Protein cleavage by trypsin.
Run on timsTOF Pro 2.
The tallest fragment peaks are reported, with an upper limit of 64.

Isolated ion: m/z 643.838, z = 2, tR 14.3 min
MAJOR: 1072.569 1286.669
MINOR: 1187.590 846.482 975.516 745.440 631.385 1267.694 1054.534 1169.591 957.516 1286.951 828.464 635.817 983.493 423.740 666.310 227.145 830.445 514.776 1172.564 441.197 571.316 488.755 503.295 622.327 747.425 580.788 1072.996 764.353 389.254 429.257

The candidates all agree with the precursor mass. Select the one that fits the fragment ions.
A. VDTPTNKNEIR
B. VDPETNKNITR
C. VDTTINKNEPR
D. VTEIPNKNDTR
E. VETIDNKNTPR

The peptide is VDPETNKNITR (B).

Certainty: 99%
Marked peaks: 389.254 y3; 423.740 y7++; 441.197 b4; 503.295 y4; 631.385 y5; 745.440 y6; 828.464 y7-H2O; 846.482 y7; 957.516 y8-H2O; 975.516 y8; 1072.569 y9; 1169.591 y10-H2O; 1187.590 y10; 1286.669 p